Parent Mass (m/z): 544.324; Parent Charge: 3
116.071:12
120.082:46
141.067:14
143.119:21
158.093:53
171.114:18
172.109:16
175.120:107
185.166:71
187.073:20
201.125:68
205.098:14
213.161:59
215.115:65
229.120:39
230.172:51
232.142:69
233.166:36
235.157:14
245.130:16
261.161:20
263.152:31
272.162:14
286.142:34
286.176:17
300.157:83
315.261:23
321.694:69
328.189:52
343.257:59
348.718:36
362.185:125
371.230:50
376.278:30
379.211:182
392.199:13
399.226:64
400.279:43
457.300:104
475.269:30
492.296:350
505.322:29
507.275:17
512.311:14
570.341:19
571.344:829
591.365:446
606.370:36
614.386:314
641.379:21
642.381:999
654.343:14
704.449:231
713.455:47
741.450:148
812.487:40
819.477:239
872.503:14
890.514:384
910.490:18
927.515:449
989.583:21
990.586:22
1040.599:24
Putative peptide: [+229.1629]-LGGNAVADIVIFGR
Chance of being right: 99%
Elemental formula: C71[13C]4H124N19[15N]O20
Matched intensity: 93%
Cleavages seen: 13 of 13
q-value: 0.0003
Order taken from the database: none
What each peak is: 175.120 (y1); 232.142 (y2); 379.211 (y3); 492.296 (y4); 591.365 (y5); 704.449 (y6); 819.477 (y7); 890.514 (y8); 989.583 (y9); 343.257 (b1); 400.279 (b2); 457.300 (b3); 571.344 (b4); 642.381 (b5); 741.450 (b6); 812.487 (b7); 927.515 (b8); 1040.599 (b9); 158.093 (y1-NH3); 215.115 (y2-NH3); 362.185 (y3-NH3); 475.269 (y4-NH3); 872.503 (y8-H2O); 910.490 (b8-NH3); 315.261 (a1); 614.386 (a5); 713.455 (a6); 143.119 (internal-AV-CO); 171.114 (internal-AV); 185.166 (internal-IV-CO); 187.073 (internal-AD); 201.125 (internal-DI-CO); 205.098 (internal-FG); 213.161 (internal-IV); 229.120 (internal-DI); 233.166 (internal-IF-CO); 261.161 (internal-IF); 286.142 (internal-VAD); 300.157 (internal-ADI); 328.189 (internal-DIV); 399.226 (internal-VADI); 120.082 (immonium F); 230.172 (intact tag); 990.586 (y9 iso1)

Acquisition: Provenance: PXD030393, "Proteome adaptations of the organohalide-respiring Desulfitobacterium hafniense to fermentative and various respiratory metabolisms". organism=Desulfitobacterium hafniense DCB-2. The sample: strain: DCB-2; material: cells; extract: OFF-Gel peptide fraction; fraction: 05. Protease used: trypsin. Peptides were fragmented with HCD and the spectra were recorded on Orbitrap Fusion Lumos.